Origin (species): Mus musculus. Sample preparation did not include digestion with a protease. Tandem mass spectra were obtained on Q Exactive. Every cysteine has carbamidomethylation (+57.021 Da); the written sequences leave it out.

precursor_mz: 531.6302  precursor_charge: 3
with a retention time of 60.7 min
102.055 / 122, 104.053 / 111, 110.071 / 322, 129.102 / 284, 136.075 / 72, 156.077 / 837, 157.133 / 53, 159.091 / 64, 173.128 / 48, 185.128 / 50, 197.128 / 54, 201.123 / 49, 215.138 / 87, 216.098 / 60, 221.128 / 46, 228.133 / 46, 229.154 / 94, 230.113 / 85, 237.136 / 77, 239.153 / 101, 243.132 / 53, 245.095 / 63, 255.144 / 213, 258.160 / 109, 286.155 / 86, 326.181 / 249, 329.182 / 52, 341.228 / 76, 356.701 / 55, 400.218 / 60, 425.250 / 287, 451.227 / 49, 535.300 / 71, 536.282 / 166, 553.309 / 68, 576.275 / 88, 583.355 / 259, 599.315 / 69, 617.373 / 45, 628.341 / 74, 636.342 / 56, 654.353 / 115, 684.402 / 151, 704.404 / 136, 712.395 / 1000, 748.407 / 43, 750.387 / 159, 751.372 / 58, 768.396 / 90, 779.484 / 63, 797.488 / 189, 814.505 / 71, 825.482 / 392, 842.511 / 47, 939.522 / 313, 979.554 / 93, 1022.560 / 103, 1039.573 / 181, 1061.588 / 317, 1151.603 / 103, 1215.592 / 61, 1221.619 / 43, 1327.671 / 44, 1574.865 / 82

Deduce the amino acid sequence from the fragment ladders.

Precursor m/z 531.6302, charge 3+, neutral mass 1591.869 Da.

Reading from the C-terminal end, the y series starts at water plus a proton (19.018):
y1 156.077: +137.059 = H
y2 255.144: +99.067 = V
y3 326.181: +71.037 = A
y4 425.250: +99.069 = V
y5 553.309: +128.059 = Q
y6 654.353: +101.044 = T
y7 768.396: +114.043 = N
Delta (MH+ - last y): 824.48 = an unresolved gap

Starting from a proton (1.007), the b series reads from the N-terminus:
b2 185.128: +184.121 = a gap that fits A + L/I (order open)
b3 341.228: +156.100 = R
b5 583.355: +242.127 = a gap that fits E + L/I, or K + N (order open)
b6 712.395: +129.040 = E
b7 825.482: +113.087 = L/I
b8 939.522: +114.040 = N

From these steps alone: [gap 184.121]R[gap 242.127]ELNTQVAVH. Leu and Ile weigh the same, so both are written L.

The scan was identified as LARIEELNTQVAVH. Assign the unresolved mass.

LA weighs 184.121, for the gap of 184.121.
IE weighs 242.127, for the gap of 242.127.
Its calculated mass is 1591.868 Da, and the precursor gives 1591.869.

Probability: 0.99
Labelled peaks:
156.077 → y1
255.144 → y2
326.181 → y3
425.250 → y4
553.309 → y5
654.353 → y6
768.396 → y7
185.128 → b2
341.228 → b3
583.355 → b5
712.395 → b6
356.701 → b6(2+)
825.482 → b7
939.522 → b8
237.136 → y2-H2O
536.282 → y5-NH3
636.342 → y6-H2O
750.387 → y7-H2O
751.372 → y7-NH3
1022.560 → b9-H2O
1151.603 → b10-NH3
157.133 → a2
684.402 → a6
797.488 → a7
215.138 → IE-CO internal
216.098 → NT internal
228.133 → LN internal
230.113 → TQ internal
243.132 → IE internal
329.182 → LNT internal
400.218 → TQVA internal
102.055 → imm E
110.071 → imm H